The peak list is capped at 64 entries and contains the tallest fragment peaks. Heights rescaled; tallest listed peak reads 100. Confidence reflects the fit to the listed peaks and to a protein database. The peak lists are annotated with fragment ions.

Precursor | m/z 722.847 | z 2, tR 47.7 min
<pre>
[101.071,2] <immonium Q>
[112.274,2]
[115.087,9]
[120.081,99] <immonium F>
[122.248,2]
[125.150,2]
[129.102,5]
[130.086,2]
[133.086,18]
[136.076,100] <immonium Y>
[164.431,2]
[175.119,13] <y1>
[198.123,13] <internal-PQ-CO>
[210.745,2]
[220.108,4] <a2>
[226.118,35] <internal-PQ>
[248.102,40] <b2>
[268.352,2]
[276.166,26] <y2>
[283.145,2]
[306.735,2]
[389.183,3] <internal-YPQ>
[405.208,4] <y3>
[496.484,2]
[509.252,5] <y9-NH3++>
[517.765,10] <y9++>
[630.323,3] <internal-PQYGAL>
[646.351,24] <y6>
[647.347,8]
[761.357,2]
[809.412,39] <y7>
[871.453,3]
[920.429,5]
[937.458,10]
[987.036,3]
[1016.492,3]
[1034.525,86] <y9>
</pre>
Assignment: (carb)-GFYPQYGALETR
Posterior probability: 0.99
Modified residues: carbamylation on the N-terminus
Chemical formula: C66H93N17O20
Intensity explained: 85%
Organism: Homo sapiens
Measured neutral mass: 1443.679 Da

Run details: The material is from Homo sapiens. Conditions of this sample: material: lung tissue; clinical group: adjacent non-tumor lung; method: label-free LC-MS/MS, Q Exactive, basic reversed-phase fractionation; fraction: bRPLC fraction 04. Proteins were cut into peptides with trypsin. Fragmentation was carried out by HCD.